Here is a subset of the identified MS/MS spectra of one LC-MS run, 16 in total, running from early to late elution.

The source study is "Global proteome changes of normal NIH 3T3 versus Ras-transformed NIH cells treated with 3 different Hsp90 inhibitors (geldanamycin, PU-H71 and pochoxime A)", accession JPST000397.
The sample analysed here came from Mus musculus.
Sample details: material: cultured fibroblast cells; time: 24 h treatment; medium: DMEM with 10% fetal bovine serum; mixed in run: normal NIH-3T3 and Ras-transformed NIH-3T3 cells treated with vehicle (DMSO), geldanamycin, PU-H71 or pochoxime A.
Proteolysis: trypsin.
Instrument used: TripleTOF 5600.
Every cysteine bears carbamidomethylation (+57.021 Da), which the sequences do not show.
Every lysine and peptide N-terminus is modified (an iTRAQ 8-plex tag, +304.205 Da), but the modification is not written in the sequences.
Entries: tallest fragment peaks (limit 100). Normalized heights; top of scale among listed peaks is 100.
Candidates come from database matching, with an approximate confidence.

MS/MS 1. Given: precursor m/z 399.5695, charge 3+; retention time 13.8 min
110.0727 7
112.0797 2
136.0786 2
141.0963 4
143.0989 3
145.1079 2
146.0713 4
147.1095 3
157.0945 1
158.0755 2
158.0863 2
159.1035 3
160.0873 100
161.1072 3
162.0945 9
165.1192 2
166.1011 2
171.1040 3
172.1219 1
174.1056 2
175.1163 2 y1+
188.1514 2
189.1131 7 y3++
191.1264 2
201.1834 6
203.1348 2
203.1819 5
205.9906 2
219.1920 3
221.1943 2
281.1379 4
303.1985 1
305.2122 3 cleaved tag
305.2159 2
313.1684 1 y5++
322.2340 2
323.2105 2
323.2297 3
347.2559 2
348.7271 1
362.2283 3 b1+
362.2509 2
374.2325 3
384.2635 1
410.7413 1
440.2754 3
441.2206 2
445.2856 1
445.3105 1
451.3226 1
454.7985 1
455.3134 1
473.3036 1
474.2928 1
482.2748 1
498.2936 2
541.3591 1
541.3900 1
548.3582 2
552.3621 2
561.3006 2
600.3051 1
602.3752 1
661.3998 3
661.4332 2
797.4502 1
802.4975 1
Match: GPLTFTTR
How sure: highly likely
Competing matches: n/a

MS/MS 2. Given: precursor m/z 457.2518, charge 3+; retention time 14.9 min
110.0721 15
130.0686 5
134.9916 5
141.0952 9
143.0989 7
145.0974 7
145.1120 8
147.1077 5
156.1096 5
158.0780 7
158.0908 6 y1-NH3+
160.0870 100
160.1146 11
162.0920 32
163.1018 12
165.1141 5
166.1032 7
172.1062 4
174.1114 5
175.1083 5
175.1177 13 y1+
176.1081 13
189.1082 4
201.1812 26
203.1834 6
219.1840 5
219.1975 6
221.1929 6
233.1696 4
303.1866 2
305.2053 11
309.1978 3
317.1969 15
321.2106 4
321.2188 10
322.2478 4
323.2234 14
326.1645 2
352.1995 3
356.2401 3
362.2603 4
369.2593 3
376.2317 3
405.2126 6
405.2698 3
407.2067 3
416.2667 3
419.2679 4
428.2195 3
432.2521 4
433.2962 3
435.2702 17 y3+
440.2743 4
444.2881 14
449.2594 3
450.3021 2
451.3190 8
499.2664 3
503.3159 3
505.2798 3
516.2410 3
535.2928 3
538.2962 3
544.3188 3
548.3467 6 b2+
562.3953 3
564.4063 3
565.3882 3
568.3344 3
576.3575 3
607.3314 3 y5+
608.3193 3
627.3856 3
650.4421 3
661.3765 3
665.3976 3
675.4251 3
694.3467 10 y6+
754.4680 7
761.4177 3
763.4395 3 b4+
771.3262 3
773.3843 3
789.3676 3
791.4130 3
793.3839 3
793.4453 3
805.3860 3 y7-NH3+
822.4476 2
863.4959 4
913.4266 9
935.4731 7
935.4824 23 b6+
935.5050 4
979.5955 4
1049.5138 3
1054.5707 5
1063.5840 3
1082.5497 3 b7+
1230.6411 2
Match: RSQSGDFLR
How sure: highly likely
Competing matches: n/a

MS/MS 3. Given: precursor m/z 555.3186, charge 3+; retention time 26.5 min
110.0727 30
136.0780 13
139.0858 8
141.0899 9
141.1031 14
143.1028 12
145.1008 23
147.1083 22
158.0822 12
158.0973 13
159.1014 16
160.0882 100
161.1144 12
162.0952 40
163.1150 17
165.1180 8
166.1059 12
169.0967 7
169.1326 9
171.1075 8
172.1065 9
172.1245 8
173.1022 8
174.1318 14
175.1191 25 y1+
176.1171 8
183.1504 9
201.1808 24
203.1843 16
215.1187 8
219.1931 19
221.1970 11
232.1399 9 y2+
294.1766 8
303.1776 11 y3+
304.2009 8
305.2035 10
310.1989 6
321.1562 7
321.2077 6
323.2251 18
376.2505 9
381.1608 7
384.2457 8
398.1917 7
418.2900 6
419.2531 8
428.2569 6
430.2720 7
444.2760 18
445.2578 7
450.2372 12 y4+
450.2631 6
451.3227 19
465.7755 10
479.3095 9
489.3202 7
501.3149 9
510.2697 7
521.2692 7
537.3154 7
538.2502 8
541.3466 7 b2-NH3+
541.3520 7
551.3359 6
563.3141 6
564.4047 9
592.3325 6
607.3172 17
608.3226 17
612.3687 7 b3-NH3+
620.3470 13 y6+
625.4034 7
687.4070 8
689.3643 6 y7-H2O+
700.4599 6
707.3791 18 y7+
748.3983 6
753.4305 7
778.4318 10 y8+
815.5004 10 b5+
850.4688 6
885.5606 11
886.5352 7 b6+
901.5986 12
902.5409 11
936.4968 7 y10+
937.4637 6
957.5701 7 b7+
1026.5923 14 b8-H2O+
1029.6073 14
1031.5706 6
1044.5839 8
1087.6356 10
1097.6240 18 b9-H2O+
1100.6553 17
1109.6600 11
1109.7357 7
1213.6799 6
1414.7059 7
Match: RPAVSAASAVFAGR
How sure: almost certain
Competing matches: n/a

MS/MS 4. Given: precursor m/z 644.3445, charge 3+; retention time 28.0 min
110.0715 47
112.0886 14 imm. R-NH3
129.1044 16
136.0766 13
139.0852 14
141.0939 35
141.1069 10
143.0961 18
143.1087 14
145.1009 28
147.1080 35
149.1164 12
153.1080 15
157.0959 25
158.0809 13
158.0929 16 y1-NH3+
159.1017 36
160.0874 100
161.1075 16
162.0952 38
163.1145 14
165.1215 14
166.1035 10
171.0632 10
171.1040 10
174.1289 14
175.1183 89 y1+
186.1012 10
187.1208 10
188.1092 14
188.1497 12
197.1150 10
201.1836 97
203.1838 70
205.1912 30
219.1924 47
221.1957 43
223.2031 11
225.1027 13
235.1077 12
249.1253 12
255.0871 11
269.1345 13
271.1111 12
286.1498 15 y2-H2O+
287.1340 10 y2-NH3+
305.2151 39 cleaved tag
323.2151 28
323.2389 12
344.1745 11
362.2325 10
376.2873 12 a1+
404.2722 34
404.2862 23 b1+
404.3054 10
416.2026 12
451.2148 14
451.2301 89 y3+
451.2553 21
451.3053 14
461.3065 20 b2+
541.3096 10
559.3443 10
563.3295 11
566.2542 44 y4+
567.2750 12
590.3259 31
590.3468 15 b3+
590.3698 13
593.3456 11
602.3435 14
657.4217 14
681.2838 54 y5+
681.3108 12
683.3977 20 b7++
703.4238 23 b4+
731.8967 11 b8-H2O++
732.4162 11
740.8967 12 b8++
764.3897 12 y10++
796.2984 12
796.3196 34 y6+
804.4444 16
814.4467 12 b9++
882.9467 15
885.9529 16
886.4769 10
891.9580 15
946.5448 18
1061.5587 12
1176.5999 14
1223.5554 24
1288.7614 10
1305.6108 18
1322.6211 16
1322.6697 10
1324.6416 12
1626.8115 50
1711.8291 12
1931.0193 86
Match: VGELKDDDFER
How sure: almost certain
Competing matches: n/a

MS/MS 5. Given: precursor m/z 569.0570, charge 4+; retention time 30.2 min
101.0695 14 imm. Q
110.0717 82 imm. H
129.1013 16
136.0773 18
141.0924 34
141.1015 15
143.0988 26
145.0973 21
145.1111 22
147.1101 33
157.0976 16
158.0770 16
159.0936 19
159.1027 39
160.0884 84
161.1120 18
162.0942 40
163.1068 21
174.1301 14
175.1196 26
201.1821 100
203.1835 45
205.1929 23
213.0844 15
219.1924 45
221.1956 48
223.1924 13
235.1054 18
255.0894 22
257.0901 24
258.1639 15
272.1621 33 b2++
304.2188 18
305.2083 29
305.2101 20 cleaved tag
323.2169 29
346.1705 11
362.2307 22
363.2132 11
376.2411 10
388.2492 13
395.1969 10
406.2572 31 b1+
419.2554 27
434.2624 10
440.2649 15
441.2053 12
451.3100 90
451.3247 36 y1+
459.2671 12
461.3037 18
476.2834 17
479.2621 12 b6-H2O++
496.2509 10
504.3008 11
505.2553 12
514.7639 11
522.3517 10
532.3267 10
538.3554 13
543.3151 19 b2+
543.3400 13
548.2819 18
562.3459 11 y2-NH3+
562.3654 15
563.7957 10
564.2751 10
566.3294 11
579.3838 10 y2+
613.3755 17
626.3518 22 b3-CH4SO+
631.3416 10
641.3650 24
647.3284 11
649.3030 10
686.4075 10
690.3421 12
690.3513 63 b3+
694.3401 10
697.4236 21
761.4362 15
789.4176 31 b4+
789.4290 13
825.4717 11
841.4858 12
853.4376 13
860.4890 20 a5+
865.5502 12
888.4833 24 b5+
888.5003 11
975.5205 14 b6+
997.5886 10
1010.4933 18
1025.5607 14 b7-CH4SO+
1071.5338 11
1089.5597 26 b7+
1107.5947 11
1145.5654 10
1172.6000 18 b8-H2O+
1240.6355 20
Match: THM[+15.9949]VVSNTLEDFQK
How sure: almost certain
Competing matches: n/a

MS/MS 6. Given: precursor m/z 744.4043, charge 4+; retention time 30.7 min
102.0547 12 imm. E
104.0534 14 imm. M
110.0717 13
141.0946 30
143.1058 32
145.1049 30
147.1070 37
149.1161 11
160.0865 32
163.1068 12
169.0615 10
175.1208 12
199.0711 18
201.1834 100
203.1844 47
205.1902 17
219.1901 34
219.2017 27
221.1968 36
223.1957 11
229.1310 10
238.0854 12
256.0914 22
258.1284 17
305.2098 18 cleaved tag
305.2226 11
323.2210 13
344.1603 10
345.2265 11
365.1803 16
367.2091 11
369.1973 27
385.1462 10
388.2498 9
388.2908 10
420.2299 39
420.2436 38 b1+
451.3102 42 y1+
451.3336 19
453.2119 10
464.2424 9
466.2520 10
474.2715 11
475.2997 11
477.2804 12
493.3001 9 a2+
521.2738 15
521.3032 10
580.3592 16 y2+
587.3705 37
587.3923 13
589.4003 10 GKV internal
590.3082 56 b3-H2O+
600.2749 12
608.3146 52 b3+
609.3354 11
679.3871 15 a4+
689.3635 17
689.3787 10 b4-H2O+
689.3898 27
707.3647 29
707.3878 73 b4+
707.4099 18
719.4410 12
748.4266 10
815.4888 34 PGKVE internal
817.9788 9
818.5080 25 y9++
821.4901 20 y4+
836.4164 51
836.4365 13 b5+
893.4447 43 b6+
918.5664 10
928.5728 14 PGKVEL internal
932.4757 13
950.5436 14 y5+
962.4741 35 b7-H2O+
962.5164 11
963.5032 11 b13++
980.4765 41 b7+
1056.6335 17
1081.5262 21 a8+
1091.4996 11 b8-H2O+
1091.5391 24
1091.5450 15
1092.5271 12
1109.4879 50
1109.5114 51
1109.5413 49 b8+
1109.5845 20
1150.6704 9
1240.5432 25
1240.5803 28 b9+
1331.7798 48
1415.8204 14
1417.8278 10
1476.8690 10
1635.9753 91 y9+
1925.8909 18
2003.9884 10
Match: DTSVEGSEMVPGKVELQEK
How sure: almost certain
Competing matches: n/a

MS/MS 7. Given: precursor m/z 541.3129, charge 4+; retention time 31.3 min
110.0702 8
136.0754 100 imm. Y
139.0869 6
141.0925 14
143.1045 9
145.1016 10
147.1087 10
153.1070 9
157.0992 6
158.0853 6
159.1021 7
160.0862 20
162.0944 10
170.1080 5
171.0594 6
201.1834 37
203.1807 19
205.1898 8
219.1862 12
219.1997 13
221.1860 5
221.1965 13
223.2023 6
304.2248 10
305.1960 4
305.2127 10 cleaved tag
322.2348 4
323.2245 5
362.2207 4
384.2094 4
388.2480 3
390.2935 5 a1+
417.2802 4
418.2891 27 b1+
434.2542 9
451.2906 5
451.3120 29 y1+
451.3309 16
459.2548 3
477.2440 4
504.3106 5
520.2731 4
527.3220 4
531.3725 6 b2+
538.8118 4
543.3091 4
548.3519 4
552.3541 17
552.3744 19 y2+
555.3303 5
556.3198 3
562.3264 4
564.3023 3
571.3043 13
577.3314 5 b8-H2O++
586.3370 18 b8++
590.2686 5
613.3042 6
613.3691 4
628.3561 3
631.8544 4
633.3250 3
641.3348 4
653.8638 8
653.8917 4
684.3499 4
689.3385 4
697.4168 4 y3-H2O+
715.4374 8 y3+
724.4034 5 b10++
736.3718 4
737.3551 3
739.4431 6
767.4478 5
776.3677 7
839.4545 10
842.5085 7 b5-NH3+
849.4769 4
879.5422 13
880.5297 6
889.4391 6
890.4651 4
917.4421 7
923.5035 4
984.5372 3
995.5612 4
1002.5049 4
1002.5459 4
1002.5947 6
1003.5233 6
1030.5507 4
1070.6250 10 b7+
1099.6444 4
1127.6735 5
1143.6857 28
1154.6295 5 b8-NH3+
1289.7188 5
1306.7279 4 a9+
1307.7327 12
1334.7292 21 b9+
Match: LIGDRPNTYIYTK
How sure: almost certain
Competing matches: n/a

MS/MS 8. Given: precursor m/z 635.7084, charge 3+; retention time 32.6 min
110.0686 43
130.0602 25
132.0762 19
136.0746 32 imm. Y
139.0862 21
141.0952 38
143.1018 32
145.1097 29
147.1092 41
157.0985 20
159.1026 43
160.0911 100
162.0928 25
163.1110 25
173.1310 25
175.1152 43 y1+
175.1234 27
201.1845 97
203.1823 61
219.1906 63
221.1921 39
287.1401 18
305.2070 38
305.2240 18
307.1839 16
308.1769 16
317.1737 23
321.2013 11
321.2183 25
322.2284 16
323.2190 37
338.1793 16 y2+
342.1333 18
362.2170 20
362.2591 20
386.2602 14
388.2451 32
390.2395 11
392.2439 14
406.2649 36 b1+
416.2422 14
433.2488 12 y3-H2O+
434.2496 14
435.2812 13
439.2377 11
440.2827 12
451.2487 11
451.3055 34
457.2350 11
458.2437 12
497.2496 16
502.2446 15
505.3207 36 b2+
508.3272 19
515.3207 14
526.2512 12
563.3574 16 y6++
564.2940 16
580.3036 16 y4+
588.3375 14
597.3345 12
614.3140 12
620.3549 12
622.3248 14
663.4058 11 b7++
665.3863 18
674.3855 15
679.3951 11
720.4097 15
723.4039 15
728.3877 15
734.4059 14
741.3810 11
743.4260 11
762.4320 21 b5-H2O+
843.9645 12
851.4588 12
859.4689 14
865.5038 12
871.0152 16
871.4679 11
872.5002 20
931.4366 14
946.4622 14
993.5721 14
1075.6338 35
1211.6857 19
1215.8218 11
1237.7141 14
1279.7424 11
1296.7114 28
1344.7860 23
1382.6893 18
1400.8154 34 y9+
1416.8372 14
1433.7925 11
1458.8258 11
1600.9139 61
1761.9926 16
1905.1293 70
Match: TVTSSLKELYR
How sure: highly likely
Competing matches: n/a

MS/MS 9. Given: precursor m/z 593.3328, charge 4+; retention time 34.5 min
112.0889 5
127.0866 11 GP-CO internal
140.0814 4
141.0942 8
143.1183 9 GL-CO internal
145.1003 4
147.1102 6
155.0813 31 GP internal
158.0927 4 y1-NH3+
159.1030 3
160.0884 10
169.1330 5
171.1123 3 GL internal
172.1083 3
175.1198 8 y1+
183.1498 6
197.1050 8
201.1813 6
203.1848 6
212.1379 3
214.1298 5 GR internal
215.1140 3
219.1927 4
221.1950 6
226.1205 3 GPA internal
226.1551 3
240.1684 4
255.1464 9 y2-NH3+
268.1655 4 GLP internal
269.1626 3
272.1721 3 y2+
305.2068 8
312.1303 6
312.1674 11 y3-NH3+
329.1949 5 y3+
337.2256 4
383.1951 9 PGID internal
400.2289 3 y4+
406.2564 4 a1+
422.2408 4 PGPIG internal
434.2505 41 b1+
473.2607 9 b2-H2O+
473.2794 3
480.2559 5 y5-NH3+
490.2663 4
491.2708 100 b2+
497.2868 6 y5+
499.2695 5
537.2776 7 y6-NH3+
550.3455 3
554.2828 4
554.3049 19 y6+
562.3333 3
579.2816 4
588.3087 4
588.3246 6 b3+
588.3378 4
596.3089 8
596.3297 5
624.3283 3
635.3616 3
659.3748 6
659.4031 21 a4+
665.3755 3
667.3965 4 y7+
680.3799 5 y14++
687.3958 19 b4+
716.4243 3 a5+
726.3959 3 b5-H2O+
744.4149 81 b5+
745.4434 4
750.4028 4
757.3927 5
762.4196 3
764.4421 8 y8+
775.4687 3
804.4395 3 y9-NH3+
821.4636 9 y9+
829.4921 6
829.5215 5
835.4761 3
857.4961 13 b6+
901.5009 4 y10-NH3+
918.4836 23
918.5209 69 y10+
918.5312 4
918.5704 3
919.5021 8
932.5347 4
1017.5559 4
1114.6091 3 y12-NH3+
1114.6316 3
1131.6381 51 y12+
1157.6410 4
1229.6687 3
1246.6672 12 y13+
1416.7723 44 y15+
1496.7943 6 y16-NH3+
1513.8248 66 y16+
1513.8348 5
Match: EGPVGLPGIDGRPGPIGPAGPR
How sure: almost certain
Competing matches: n/a

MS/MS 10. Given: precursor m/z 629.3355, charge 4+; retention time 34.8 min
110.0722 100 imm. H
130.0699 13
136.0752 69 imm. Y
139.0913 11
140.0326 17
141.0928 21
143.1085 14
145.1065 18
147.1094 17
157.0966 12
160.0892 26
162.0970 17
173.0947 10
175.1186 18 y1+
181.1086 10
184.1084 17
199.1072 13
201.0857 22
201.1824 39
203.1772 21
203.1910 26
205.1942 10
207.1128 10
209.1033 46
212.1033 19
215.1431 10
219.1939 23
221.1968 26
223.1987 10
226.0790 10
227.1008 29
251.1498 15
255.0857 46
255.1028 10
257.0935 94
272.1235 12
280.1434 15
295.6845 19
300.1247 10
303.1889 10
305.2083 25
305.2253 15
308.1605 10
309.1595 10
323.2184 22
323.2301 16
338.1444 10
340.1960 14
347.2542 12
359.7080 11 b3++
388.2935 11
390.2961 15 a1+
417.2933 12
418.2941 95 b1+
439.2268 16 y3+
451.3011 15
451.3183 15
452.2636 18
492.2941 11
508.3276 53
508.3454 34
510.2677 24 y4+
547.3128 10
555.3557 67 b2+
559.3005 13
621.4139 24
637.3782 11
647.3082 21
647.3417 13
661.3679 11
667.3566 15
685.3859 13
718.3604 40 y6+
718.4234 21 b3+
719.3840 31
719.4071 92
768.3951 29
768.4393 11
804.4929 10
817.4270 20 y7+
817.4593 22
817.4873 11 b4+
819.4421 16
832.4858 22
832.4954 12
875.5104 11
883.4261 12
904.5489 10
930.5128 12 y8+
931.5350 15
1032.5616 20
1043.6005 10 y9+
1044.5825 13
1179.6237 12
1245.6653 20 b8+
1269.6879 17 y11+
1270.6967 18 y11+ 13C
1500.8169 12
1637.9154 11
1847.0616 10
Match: IHYVGQNEPELLVAHAYTR
How sure: almost certain
Competing matches: n/a

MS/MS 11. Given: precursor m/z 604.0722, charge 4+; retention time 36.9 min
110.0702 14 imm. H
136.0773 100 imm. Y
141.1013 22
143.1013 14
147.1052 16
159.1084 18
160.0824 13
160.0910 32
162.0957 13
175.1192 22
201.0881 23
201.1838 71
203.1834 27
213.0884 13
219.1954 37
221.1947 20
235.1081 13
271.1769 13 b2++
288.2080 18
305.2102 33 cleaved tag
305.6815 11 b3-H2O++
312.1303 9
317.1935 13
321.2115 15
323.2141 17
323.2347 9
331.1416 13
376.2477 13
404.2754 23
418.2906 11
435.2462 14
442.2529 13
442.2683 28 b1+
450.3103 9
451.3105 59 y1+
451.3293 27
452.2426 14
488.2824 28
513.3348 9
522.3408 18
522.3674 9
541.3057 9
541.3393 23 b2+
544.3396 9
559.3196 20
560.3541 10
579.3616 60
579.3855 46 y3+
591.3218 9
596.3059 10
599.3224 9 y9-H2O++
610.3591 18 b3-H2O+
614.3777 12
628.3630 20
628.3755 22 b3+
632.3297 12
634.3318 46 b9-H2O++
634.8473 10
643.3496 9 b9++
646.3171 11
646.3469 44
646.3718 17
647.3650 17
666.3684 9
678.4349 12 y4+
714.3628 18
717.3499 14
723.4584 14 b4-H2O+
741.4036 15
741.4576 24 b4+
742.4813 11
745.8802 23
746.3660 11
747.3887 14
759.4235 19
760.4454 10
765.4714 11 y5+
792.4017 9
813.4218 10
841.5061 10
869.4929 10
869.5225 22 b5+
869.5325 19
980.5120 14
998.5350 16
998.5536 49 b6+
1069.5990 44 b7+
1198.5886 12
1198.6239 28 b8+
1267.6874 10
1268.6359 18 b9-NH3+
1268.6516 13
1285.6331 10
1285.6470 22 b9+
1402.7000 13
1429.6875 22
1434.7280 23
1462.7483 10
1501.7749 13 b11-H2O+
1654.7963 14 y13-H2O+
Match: HVSIQEAESYAESVGAK
How sure: almost certain
Competing matches: n/a

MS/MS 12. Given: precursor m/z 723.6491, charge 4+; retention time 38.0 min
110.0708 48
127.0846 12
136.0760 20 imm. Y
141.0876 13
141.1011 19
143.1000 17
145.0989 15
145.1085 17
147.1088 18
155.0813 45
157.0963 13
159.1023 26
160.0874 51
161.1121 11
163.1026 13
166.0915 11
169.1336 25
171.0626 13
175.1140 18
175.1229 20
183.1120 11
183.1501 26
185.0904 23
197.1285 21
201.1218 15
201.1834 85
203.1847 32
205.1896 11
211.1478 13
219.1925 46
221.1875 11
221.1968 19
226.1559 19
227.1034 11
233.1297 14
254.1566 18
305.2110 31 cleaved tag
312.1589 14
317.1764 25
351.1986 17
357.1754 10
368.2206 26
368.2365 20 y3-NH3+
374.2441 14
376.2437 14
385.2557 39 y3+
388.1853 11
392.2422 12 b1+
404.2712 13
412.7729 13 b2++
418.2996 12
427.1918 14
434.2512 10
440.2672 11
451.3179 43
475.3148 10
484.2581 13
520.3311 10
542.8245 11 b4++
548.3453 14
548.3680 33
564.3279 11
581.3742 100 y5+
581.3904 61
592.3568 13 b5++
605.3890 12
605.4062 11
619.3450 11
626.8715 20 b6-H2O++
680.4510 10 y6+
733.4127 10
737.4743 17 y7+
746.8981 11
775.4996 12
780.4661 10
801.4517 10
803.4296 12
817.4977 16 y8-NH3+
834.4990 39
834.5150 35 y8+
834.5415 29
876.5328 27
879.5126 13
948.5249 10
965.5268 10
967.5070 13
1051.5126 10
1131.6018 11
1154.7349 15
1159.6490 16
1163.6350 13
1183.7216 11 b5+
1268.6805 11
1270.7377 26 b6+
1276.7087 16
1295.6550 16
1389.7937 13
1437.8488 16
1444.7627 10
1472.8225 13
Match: SKPYVSWPSSGGSEPGVPVPLR
How sure: highly likely
Competing matches: n/a

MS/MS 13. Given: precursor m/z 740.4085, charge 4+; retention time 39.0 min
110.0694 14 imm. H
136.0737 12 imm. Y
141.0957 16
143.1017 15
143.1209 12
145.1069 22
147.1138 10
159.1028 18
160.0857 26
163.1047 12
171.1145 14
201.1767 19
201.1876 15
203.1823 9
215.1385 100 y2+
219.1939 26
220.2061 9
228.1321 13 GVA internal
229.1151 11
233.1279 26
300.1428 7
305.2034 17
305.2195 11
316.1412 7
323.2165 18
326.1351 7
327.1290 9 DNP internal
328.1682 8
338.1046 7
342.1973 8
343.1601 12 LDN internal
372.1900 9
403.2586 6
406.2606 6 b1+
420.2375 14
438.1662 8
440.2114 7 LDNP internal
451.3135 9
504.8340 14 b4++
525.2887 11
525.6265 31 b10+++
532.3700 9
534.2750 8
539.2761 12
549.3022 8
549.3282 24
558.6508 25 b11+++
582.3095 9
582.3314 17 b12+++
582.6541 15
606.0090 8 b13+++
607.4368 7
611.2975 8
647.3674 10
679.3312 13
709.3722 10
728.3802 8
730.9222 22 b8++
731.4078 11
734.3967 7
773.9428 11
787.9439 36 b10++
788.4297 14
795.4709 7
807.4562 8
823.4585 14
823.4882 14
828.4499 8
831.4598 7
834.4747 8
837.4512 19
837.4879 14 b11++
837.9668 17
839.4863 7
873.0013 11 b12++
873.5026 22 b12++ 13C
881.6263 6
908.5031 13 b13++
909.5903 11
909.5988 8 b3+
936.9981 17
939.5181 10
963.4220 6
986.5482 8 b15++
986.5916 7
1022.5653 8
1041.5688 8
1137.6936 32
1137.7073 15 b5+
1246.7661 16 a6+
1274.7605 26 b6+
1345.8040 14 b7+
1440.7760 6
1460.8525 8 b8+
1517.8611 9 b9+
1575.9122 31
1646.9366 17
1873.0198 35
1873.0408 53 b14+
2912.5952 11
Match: TKAVEHADGGVAAGVAVLDNPYPV
How sure: almost certain
Competing matches: n/a

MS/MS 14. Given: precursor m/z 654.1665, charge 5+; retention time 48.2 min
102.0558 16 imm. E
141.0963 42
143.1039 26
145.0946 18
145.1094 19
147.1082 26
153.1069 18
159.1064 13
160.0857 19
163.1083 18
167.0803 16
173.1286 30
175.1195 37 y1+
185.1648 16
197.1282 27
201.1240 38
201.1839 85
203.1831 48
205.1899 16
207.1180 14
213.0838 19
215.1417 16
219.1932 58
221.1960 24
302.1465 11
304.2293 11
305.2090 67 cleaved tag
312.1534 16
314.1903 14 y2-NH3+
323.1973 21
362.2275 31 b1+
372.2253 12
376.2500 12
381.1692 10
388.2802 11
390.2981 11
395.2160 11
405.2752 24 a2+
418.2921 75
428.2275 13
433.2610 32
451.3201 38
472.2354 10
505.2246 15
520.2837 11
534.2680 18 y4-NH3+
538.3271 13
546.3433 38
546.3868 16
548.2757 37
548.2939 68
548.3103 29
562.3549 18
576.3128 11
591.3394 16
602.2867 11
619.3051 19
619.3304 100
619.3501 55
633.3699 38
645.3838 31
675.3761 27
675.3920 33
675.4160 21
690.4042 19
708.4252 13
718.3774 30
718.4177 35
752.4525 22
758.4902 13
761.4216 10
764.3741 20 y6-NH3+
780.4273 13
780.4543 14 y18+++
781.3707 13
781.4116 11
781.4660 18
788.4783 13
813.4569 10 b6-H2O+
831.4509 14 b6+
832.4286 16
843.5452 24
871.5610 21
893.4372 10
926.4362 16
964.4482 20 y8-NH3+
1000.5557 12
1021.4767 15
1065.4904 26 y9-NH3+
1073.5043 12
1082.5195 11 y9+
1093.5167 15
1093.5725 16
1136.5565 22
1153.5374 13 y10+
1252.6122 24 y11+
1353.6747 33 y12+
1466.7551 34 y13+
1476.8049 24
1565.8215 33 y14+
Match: GANAVNPDKLLVITVATAETEGYRR
How sure: highly likely
Competing matches: n/a

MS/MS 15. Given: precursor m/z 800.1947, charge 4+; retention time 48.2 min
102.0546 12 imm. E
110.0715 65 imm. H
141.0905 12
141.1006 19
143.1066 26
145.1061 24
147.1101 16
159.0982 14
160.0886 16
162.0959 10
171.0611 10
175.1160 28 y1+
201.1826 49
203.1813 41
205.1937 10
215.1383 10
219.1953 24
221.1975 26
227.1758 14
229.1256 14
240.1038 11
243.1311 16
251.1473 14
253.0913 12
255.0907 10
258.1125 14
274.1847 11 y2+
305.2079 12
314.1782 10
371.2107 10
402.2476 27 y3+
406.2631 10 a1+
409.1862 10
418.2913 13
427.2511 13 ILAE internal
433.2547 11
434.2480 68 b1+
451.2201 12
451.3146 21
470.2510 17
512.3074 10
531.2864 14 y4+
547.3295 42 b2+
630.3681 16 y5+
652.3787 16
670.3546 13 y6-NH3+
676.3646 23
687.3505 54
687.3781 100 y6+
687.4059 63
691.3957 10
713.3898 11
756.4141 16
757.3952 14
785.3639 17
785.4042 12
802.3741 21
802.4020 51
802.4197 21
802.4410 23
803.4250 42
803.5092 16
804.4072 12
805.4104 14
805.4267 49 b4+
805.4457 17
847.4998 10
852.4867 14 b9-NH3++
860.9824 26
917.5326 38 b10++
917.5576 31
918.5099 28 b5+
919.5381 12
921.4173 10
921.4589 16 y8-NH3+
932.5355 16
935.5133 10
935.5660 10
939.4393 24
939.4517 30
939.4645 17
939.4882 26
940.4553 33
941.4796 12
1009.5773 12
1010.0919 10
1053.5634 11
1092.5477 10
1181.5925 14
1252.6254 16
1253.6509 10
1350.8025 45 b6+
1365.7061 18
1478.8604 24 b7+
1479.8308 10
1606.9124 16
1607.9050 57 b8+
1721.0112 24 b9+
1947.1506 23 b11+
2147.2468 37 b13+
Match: EIEELKQELILAEIHNGVEQVR
How sure: highly likely
Competing matches: n/a

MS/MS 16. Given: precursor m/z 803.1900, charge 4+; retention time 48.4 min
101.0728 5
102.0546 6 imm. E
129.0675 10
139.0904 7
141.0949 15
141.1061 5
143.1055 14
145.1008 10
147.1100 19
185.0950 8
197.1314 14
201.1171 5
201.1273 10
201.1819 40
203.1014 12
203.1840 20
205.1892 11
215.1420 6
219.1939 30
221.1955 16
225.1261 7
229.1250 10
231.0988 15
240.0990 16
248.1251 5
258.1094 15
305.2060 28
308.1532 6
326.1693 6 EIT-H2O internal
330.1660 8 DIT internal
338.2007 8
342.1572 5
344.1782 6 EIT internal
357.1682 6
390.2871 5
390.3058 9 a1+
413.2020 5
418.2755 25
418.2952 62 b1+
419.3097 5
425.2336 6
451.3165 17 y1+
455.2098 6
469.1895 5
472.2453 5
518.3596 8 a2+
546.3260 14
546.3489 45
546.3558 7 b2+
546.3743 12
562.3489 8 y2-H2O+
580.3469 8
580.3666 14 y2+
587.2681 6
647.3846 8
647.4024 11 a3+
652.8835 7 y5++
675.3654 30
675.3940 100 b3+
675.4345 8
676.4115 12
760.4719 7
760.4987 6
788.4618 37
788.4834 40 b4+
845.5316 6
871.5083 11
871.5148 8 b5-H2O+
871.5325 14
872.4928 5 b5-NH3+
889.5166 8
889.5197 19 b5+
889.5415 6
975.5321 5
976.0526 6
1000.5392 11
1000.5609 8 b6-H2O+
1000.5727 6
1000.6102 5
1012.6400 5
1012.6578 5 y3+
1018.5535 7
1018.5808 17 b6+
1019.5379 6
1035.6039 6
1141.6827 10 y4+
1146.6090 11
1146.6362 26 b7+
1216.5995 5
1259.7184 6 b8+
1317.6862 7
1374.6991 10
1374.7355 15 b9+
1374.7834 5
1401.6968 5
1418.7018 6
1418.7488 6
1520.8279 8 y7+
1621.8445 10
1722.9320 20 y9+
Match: IQEITEQLDITTSEYEKEK
How sure: almost certain
Competing matches: n/a